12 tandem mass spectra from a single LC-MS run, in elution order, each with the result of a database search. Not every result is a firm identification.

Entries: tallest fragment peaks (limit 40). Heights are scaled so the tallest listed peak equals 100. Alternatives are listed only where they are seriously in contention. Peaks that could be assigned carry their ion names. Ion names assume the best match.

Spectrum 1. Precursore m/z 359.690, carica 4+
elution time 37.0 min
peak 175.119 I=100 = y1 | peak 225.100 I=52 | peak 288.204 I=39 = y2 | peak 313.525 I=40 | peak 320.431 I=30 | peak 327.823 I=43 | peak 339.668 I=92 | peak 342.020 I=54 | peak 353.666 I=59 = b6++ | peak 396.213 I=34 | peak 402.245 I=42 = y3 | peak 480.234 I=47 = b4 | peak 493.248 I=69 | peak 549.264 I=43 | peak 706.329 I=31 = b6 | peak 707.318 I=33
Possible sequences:
1. ADRHPELSQNLR 90%
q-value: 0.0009

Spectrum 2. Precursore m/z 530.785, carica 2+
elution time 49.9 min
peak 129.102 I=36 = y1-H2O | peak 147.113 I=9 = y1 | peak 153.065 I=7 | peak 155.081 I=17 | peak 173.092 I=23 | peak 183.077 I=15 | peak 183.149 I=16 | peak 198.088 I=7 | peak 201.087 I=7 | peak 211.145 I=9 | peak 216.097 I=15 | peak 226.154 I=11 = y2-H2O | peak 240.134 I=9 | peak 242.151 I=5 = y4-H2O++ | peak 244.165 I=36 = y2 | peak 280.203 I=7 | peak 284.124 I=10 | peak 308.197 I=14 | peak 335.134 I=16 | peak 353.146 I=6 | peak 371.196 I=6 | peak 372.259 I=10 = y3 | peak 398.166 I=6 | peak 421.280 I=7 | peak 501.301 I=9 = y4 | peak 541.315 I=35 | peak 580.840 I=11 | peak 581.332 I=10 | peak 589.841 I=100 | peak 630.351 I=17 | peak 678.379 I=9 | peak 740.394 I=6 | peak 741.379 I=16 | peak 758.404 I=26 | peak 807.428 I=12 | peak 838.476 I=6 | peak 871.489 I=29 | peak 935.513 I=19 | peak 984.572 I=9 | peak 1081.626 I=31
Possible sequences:
1. KTSNEEKPK 90%
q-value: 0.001

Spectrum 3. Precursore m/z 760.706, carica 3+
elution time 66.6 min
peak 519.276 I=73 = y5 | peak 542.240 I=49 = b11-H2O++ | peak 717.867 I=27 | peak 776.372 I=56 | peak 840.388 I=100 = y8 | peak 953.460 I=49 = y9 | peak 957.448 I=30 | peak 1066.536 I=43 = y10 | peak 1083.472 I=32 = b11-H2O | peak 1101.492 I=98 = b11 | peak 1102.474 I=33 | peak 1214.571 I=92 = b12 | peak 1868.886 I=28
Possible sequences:
1. TDLSSHSQTSGILLSSM(ox)PSTSK 60%

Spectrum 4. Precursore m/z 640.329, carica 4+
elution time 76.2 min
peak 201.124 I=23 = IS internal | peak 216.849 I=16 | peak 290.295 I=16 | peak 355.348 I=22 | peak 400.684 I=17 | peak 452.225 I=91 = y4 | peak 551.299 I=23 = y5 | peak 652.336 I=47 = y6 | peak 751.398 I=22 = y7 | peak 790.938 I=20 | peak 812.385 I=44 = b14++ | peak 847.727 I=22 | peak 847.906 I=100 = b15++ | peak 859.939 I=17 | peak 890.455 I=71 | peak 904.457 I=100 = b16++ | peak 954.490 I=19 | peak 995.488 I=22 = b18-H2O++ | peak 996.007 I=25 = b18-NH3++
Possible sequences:
1. DRPQNVDISRPSEEALVTVPAHQ 90%
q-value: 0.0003

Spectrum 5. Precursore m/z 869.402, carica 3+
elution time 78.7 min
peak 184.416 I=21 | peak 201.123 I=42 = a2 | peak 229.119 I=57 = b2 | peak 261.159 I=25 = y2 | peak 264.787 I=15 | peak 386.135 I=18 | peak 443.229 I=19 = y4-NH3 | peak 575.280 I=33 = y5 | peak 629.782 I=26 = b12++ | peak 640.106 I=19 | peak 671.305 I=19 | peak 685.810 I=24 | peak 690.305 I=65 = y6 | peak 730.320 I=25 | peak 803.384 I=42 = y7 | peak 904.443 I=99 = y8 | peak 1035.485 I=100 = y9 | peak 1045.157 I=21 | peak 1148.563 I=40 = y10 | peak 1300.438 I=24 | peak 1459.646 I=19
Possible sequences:
1. VEEANKAEENGSEALMTLDDQANK 90%
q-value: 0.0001

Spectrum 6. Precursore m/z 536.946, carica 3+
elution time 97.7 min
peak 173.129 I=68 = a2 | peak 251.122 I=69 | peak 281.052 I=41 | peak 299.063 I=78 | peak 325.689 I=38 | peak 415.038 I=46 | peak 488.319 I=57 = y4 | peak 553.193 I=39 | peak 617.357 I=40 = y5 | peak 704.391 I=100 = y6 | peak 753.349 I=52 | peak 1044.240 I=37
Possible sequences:
1. SLQYGEQVSEILSR 60%

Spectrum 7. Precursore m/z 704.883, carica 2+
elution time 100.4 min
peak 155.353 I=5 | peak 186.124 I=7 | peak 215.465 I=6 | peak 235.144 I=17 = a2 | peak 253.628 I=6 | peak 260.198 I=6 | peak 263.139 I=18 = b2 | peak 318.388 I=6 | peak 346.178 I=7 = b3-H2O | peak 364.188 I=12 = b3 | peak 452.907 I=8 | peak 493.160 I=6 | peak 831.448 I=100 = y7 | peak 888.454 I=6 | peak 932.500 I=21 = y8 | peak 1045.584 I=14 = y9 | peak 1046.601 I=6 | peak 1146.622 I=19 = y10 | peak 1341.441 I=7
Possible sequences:
1. VYTLTPFLANNR 90%
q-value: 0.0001

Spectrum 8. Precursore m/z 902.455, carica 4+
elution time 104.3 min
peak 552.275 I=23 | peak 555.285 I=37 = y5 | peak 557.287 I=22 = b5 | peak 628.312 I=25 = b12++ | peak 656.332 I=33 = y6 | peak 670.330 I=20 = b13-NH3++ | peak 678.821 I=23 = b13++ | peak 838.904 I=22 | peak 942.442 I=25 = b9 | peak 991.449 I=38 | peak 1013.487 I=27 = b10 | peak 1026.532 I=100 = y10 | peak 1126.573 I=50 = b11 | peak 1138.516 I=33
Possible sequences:
1. ANQSRPNSSALETLGGEALTNGGLELPSSVTPSHSK 90%
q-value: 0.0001

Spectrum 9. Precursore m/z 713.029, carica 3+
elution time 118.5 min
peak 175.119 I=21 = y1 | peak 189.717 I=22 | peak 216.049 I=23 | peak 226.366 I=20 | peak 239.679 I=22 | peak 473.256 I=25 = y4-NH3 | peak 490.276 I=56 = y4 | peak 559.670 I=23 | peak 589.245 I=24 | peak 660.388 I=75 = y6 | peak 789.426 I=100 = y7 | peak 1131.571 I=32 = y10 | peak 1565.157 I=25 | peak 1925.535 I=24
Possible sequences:
1. SVHITFSSFENVEGLPAFR 90%
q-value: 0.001

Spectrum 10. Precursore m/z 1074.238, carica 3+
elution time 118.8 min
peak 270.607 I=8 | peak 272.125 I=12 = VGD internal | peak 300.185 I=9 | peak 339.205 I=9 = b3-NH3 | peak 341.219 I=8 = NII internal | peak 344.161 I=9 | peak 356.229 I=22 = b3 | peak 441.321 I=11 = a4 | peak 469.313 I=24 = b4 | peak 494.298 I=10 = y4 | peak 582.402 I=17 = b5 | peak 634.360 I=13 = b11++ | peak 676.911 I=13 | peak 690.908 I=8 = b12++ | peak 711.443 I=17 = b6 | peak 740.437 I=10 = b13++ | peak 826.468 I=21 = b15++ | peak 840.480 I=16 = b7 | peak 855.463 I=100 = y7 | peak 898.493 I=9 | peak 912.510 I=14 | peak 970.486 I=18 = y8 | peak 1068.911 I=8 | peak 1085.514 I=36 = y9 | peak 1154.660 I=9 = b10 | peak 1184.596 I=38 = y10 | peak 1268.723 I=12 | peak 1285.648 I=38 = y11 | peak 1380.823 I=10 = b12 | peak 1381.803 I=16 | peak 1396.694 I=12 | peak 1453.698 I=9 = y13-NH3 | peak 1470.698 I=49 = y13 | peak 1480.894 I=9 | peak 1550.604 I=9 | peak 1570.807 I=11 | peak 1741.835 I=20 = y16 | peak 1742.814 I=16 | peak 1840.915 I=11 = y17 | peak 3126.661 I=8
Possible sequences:
1. KNIILEEGKEILVGDVGQTVDDPYTTFVK 99%
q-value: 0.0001

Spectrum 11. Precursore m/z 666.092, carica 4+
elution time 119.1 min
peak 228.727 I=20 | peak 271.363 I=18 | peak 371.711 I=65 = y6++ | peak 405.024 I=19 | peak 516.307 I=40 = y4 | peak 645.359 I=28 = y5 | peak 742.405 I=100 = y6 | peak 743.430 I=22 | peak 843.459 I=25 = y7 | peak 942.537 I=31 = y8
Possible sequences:
1. QDEWIKFDDDKVSIVTPEDILR 60%

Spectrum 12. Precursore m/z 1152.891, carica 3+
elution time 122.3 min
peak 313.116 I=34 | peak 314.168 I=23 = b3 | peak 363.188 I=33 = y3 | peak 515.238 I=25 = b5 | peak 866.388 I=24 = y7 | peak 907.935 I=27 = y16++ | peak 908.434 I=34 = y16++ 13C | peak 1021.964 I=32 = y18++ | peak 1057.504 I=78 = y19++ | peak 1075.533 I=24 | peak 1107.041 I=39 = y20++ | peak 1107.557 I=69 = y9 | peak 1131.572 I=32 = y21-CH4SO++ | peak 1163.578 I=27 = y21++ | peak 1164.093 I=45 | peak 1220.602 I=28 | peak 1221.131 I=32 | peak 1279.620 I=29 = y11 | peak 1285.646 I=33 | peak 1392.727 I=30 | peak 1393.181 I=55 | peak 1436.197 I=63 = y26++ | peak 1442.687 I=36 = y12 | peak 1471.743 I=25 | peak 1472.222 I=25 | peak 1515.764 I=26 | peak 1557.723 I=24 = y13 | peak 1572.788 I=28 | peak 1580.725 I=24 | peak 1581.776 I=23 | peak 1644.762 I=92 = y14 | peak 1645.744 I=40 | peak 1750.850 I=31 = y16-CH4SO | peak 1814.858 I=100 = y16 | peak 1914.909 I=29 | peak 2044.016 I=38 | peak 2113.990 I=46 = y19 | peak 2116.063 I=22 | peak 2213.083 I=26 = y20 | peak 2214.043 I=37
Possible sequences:
1. LAENSASSEELLVAEVGISDYGDKLNM(ox)ELSEK 90%
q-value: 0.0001

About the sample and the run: The sample was taken from Mus musculus. The sample was digested using trypsin. MS2 spectra: HCD, acquired on Orbitrap Exploris 480.